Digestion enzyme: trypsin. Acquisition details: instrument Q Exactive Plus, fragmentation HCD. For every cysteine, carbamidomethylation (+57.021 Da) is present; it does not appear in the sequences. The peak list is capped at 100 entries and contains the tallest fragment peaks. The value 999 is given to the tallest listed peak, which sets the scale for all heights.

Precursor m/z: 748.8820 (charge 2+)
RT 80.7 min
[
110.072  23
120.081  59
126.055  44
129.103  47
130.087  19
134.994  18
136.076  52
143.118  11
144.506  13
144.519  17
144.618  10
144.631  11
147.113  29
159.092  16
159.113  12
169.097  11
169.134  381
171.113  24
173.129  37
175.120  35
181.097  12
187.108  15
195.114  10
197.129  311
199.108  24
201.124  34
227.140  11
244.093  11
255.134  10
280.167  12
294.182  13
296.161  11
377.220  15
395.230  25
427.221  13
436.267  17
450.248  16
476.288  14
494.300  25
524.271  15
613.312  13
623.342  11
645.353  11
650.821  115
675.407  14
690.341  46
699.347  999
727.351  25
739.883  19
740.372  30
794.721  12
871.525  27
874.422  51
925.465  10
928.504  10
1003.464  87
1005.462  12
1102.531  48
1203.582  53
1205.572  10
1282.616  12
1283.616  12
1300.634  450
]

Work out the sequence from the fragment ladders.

Since the precursor at m/z 748.8820 has charge 2+, its neutral mass is 1495.749 Da.

For the y series, read from the C-terminus and start from water plus a proton (19.018):
y1 175.120: +156.102 = R
y(n) 450.248: +275.128 = a gap consistent with F + Q, or K + M(+15.99)
y(n) 613.312: +163.064 = Y
y(n) 727.351: +114.039 = N
y(n) 874.422: +147.071 = F
y(n) 1003.464: +129.042 = E
y(n) 1102.531: +99.067 = V
y(n) 1203.582: +101.051 = T
y(n) 1300.634: +97.052 = P
Subtract the last y ion from the whole peptide (MH+): 196.12 = a gap consistent with P + V

b series, reading in from the N-terminus, initial value a proton (1.007):
b2 197.129: +196.122 = a gap consistent with P + V
b3 294.182: +97.053 = P
b4 395.230: +101.048 = T
b5 494.300: +99.070 = V
b6 623.342: +129.042 = E

Combined: (196.122 Da)PTVEFNY(275.128 Da)R. These steps give only the mass of each gap.

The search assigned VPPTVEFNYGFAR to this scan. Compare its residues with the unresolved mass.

VP accounts for the 196.122 gap (calc. 196.121).
GFA accounts for the 275.128 gap (calc. 275.127).
Its calculated mass is 1495.746 Da, and the precursor gives 1495.749.

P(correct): 99%
Identified fragments:
y1 175.120
y4 450.248
y5 613.312
y6 727.351
y7 874.422
y8 1003.464
y9 1102.531
y10 1203.582
y11 1300.634
y11²⁺ 650.821
y12²⁺ 699.347
b2 197.129
b3 294.182
b4 395.230
b5 494.300
b6 623.342
y11-H2O 1282.616
y11-NH3 1283.616
y12-H2O²⁺ 690.341
b4-H2O 377.220
b5-H2O 476.288
a2 169.134
prec-H2O²⁺ 739.883
prec-NH3²⁺ 740.372
int. PT-CO 171.113
int. TV-CO 173.129
int. PT-H2O 181.097
int. PP 195.114
int. PT 199.108
int. TV 201.124
int. PPT 296.161
int. PTVE 427.221
int. PPTVE 524.271
Imm-F 120.081
Imm-Y 136.076